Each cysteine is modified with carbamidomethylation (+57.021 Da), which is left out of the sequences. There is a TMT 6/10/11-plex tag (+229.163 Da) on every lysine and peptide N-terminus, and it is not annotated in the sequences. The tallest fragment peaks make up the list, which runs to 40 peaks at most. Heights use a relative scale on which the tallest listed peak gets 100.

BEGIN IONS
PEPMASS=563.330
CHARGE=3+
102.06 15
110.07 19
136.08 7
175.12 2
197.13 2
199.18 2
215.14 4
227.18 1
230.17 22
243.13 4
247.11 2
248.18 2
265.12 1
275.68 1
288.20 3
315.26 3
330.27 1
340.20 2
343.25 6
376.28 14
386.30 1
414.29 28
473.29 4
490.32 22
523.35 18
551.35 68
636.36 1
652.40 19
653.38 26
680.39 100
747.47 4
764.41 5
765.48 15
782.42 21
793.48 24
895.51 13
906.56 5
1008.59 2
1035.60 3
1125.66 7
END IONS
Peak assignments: 376.28 y1 +K | 490.32 y2 +N | 653.38 y3 +Y | 782.42 y4 +E | 895.51 y5 +L | 1008.59 y6 +I | 343.25 b1 +I | 414.29 b2 +A | 551.35 b3 +H | 680.39 b4 +E | 793.48 b5 +I | 906.56 b6 +L | 1035.60 b7 +E | 473.29 y2-NH3 | 636.36 y3-NH3 | 764.41 y4-H2O | 315.26 a1 | 386.30 a2 | 523.35 a3 | 652.40 a4 | 765.48 a5 | 199.18 int(IL-CO) | 215.14 int(EI-CO) | 227.18 int(IL) | 243.13 int(EI) | 102.06 imm E | 110.07 imm H | 136.08 imm Y | 230.17 whole tag
Assignment: IAHEILEYNK - 99%
Modifications: only the fixed ones | Monoisotopic mass: 1686.9711 Da | Intensity explained: 94% | Bond coverage: 9 of 9 | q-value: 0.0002

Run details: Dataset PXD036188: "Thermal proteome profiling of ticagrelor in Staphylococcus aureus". Source organism: Staphylococcus aureus. The sample: tmt mix: ticagrelor doses and temperatures (2D thermal proteome profiling). Proteins were proteolysed with trypsin. Analysis was carried out on Q Exactive.